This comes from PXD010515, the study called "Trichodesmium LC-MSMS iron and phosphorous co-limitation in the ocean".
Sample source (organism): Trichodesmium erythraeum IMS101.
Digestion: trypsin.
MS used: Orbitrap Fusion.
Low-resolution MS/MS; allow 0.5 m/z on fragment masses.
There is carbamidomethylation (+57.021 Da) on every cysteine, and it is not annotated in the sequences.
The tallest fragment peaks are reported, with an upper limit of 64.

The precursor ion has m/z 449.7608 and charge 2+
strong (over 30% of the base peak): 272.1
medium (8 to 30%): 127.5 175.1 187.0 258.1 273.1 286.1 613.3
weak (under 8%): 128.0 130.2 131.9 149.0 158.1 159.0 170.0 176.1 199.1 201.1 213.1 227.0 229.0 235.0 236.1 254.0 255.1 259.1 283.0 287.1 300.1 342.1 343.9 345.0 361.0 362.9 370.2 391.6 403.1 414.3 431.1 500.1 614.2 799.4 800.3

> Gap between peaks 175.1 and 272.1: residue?
For a gap of 97.0, the match is proline (P), with residue mass 97.1.

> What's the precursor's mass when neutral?
M = (m/z − 1.00728) × 2 = 897.507 Da.

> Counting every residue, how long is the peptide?
The peptide is 7 residues long.

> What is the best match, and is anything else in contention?
  VWLIDPR | 99%

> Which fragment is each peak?
159.0  imm. W
175.1  y_1
254.0  y_2-H2O
255.1  y_2-NH3
258.1  a_2
272.1  y_2
286.1  b_2
613.3  y_5
614.2  y_5+i